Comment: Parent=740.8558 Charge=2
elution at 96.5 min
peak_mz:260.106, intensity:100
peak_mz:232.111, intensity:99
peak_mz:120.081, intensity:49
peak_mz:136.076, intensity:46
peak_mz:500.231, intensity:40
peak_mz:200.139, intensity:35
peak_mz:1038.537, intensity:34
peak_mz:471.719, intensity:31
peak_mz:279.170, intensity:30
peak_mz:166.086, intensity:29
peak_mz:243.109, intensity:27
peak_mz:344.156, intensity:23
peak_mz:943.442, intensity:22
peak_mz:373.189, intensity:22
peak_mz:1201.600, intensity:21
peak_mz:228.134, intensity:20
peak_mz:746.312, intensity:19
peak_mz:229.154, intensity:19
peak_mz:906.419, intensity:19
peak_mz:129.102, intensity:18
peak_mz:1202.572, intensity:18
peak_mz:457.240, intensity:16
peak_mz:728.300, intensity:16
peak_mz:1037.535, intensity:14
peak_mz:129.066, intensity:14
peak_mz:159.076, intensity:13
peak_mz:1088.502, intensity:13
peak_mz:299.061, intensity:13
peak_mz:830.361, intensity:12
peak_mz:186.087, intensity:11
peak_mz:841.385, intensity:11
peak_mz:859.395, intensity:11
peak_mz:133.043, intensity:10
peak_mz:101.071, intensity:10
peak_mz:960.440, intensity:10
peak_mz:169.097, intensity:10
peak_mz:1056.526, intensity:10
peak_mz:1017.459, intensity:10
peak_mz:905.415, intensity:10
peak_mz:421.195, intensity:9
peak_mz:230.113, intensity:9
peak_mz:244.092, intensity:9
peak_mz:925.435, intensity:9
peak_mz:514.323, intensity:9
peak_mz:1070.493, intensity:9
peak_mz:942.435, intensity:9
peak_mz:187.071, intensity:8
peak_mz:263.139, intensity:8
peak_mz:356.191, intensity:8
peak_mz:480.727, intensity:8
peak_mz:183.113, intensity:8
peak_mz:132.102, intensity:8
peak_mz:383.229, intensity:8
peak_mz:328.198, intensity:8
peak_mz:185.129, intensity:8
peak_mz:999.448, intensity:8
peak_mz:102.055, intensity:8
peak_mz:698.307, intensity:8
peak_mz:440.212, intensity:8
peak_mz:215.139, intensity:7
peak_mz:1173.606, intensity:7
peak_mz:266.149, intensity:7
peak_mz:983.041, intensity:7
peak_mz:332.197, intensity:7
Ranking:
#1 C(cam)VIGGDGSLTGANIF, 50%
#2 C(cam)VIGGDGSLTGANLF, 50%
I/L variants: identical fragment masses.
Neutral mass: 1479.697 Da
Annotated peaks, assuming the first:
ion	m/z
Imm-F	120.081
a1	133.043
y1	166.086
internal IGG	228.134
internal TGA	230.113
a2	232.111
internal GAN	243.109
b2	260.106
y2	279.170
internal TGAN	344.156
internal GANI	356.191
b3	373.189
b8-H2O	728.300
b8	746.312
b9-H2O	841.385
b9	859.395
b10-H2O	942.435
b10	960.440
b11-H2O	999.448
b11	1017.459
b12-H2O	1070.493
b12	1088.502

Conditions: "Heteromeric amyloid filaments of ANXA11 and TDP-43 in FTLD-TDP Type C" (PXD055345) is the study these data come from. Sample: Homo sapiens. Conditions of this sample: material: prefrontal cortex, sarkosyl-insoluble filament extract; clinical group: FTLD-TDP type C; extract: sarkosyl-insoluble, chymotrypsin digest; fraction: 4. The proteins underwent chymotrypsin digestion. Instrument and fragmentation method: Q Exactive Plus, HCD.